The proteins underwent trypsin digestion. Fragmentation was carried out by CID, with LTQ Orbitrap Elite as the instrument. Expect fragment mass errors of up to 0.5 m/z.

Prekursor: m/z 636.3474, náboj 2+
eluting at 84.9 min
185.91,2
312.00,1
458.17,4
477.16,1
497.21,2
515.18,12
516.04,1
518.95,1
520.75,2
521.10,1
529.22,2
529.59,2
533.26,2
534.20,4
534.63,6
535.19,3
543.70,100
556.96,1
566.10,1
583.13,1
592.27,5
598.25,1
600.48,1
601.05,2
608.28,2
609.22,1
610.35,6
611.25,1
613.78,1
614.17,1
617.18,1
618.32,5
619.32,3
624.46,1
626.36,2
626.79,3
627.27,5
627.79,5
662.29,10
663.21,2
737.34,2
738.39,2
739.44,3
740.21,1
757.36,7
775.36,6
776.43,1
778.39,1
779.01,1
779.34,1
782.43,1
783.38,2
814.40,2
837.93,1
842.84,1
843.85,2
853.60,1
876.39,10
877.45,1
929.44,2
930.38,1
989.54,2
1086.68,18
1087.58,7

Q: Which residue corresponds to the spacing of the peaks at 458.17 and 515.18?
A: The spacing comes out at 57.01. That corresponds to glycine (G), residue mass 57.02.

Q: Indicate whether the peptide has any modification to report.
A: No modification to report.

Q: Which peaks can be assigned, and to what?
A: y3 458.17, y4 515.18, y4 13C 516.04, y9++ 543.70, b6-H2O 592.27, y10++ 608.28, b6 610.35, b6 13C 611.25, precursor-H2O++ 627.27, y5 662.29, y5 13C 663.21, b7-H2O 739.44, b7 757.36, y6 775.36, y6 13C 776.43, y7 876.39, y7 13C 877.45, y9 1086.68, y9 13C 1087.58

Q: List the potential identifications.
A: GQPLTIFGPWR 99%

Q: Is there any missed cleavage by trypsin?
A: None present.

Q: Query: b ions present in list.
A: b6 and b7.